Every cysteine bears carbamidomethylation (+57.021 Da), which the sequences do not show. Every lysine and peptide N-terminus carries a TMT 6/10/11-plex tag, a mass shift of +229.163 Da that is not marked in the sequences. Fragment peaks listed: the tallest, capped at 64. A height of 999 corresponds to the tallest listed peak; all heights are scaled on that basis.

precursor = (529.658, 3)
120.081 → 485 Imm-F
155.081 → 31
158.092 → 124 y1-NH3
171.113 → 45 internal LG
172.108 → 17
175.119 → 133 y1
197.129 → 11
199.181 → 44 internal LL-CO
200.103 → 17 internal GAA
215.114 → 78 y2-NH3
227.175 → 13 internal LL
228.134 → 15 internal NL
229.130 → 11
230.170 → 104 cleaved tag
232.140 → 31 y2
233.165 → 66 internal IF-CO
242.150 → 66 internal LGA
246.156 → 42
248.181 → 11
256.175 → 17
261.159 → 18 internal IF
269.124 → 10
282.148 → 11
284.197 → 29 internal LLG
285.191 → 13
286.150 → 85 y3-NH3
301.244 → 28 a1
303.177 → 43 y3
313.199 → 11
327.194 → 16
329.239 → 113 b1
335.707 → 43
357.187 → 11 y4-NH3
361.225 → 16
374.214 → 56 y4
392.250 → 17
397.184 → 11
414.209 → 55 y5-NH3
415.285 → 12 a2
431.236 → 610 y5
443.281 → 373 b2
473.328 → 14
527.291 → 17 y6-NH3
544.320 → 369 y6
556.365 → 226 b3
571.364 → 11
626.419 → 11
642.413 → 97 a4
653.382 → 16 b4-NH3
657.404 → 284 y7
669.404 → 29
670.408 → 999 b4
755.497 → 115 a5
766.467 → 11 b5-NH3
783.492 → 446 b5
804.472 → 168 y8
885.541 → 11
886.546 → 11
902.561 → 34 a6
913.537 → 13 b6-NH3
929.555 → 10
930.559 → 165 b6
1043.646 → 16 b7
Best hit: VNLNIFLLGAAGR
Estimated probability: 99%
Chemical formula: C70[13C]4H124N19[15N]O18
Monoisotopic mass: 1585.9507 Da
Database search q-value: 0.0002
Organism: Homo sapiens
Precursor neutral mass: 1585.952 Da
Stretches of unproven order: none

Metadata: The sample derives from Homo sapiens. Recorded for this sample: material: lung tissue; clinical group: never-smoker lung adenocarcinoma without EGFR or ALK alteration; extract: tryptic peptides, high-pH reversed-phase fraction, global proteome; fraction: 9. The protein sample was treated with trypsin for digestion. These are HCD spectra acquired on Q Exactive.